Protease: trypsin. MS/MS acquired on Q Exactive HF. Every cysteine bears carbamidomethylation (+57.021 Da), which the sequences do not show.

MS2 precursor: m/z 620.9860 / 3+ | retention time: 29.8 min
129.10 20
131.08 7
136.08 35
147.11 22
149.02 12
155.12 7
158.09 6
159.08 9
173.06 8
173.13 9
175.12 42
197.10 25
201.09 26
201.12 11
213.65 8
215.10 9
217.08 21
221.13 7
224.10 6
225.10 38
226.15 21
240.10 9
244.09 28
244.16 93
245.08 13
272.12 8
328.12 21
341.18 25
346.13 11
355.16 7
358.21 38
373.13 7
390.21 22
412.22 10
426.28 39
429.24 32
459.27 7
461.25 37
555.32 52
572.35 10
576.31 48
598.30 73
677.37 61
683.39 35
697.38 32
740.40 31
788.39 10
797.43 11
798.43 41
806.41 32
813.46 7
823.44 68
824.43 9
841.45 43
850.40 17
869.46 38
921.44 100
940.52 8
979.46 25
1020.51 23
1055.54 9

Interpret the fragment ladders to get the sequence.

The uncharged mass of the precursor at m/z 620.9860 (3+) is 1859.936 Da.

From a start of water plus a proton (19.018), the y ions read from the C-terminal end:
y1 147.11: +128.09 = K
y2 244.16: +97.05 = P
y3 358.21: +114.05 = N
y4 429.24: +71.03 = A
y5 576.31: +147.07 = F
y6 677.37: +101.06 = T
y7 806.41: +129.04 = E
y8 921.44: +115.03 = D
y9 1020.51: +99.07 = V
Mass difference, last y ion to MH+: 840.43 = residues not identified by this step

b ladder, read from the N-terminal end, beginning with a proton (1.007):
b 426.28: +425.27 = residues not identified by this step
b 555.32: +129.04 = E
b 683.39: +128.07 = Q
b 740.40: +57.01 = G
b 841.45: +101.05 = T
b 940.52: +99.07 = V
b 1055.54: +115.02 = D

What the steps support is [425.27]EQGTVDETFANPK; they leave the rest open.

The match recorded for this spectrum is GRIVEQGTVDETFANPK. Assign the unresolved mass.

GRIV accounts for the 425.27 gap (calc. 425.275).
Calculated mass 1859.938 Da; observed 1859.936 Da.

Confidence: 99%
Assigned peaks:
ion	m/z
y8	921.44
y2	244.16
b8-H2O	823.44
y6	677.37
b5	555.32
y5	576.31
b8	841.45
b4	426.28
y3	358.21
b6	683.39
y7	806.41
y4	429.24
b7	740.40
b2-NH3	197.10
y3-NH3	341.18
y9	1020.51
y1	147.11
internal-DET-H2O	328.12
internal-DE-CO	217.08
y2-H2O	226.15
y1-H2O	129.10
internal-DE	245.08
internal-DET	346.13
internal-TV	201.12
y7-H2O	788.39
y4-NH3	412.22
internal-TV-CO	173.13
internal-GT	159.08
b8-NH3	824.43
b10	1055.54
internal-VD	215.10
b4^2+	213.65
b9	940.52
internal-GT-CO	131.08